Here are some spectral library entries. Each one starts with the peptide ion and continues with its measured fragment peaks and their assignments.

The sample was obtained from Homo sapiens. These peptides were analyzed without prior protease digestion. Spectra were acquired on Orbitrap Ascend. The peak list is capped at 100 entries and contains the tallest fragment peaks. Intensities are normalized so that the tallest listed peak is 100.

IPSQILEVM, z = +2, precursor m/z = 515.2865
110.097: 4
111.044: 7
117.091: 3
118.123: 5
119.049: 5
120.081: 18
129.054: 4
132.102: 24
133.032: 35
133.086: 34
136.076: 31
137.060: 5
139.076: 4
150.058: 67 [y1]
152.058: 5
155.071: 9
163.075: 5
173.128: 18
177.112: 7
178.433: 5
179.143: 5
183.113: 4
187.145: 7
197.097: 4
198.112: 5
199.180: 22
201.112: 5
201.123: 20
203.139: 5
207.113: 18
211.113: 4
211.145: 5 [b2]
219.134: 31
227.176: 10
229.121: 7
229.156: 6
235.165: 9
239.150: 6
243.135: 8
249.127: 24 [y2]
272.160: 6
278.103: 5
295.140: 6 [internal PSQ-H2O]
306.163: 5
313.152: 24 [internal PSQ]
322.326: 4
338.574: 5
339.241: 4
343.196: 4
387.156: 5
398.240: 6 [a4]
413.099: 5
423.714: 7
426.235: 45 [b4]
434.051: 6
479.207: 12
497.180: 12
497.215: 14
497.360: 9
511.326: 16 [a5]
539.319: 52 [b5]
542.257: 6
585.365: 6
640.261: 13
650.352: 14
651.346: 7
652.404: 17 [b6]
653.334: 6
668.364: 54 [internal PSQILE]
671.338: 7
674.854: 11
679.365: 13
740.335: 7
749.416: 7
753.451: 9 [a7]
767.432: 26
771.409: 7
781.446: 100 [b7]
794.396: 7
811.366: 8
865.423: 10
880.513: 15 [b8]
Match confidence: firm, 99%

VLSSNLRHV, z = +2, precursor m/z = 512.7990
110.071: 6 [imm(H)]
120.081: 2
121.065: 2
122.385: 2
128.539: 2
129.066: 2
129.102: 4
132.102: 6
136.076: 5
138.055: 3
141.067: 2
157.097: 4
173.128: 3
184.073: 25
185.092: 4
185.165: 23 [a2]
200.139: 2
204.486: 2
213.160: 7 [b2]
219.134: 3
233.150: 3
237.684: 2
243.080: 2
253.093: 4
255.146: 4 [y2]
340.040: 2
363.206: 5 [y6²⁺]
366.128: 2
376.562: 2
397.716: 2 [y7-H2O²⁺]
411.226: 8
412.056: 2
437.197: 2
453.235: 11
454.227: 4
469.185: 3
477.169: 3
491.255: 4
494.221: 3
494.273: 3
494.748: 3
503.269: 3
504.293: 2 [precursor-NH3²⁺]
524.332: 3 [y4]
592.308: 4
725.407: 8 [y6]
739.376: 7
740.376: 21
812.437: 100 [y7]
817.886: 4
839.446: 7
865.429: 4
893.408: 4
907.521: 6 [b8]
925.521: 31 [y8]
1006.584: 10
1024.593: 88 [precursor]
1025.475: 12
Match confidence: firm, 99%

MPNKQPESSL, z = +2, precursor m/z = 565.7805
110.071: 3
111.057: 2
112.051: 4
118.122: 2
120.081: 31
129.102: 7
132.102: 4 [y1]
136.062: 5
136.076: 9
147.077: 3
150.058: 4
166.053: 4
173.128: 2
175.071: 3
181.097: 3
182.082: 3
191.085: 6
199.108: 3
201.106: 4 [a2]
212.103: 5
219.080: 4
219.134: 13 [y2]
219.149: 40
227.103: 8
239.150: 3
247.144: 7
249.127: 3
283.115: 2
288.156: 2 [y3-H2O]
303.105: 5
306.166: 3 [y3]
330.060: 2
332.165: 8
338.134: 2
340.197: 3 [internal PNK]
343.143: 2 [b3]
358.046: 2
361.186: 2
369.170: 3
386.185: 2
403.230: 5
418.701: 2
428.706: 13
435.212: 2 [y4]
442.704: 22
443.693: 10
446.208: 4
450.244: 2
451.234: 2
468.257: 12 [internal PNKQ]
471.240: 4 [b4]
478.241: 11
491.256: 3 [y9-H2O²⁺]
492.239: 14
493.229: 8
532.263: 22 [y5]
542.286: 6
547.727: 2
548.250: 3
556.776: 4 [precursor-H2O²⁺]
558.249: 3
581.288: 4 [b5-H2O]
599.299: 11 [b5]
638.262: 4
641.366: 2
657.316: 13
660.323: 3 [y6]
669.360: 4
686.384: 4
709.341: 3
737.336: 9
747.342: 6
763.384: 2
772.340: 11
781.388: 6
782.371: 2
783.402: 5
788.418: 3 [y7]
800.429: 5
825.393: 7 [b7]
835.349: 3
850.401: 5
863.914: 2
868.382: 2
869.359: 6
884.403: 25
886.384: 72
889.491: 10
902.462: 17 [y8]
913.427: 2
962.377: 2
964.389: 3
983.476: 3
985.455: 11
996.416: 4
999.518: 100 [y9]
1001.485: 9
1002.577: 3
1112.451: 10
1130.670: 28
Match confidence: firm, 99%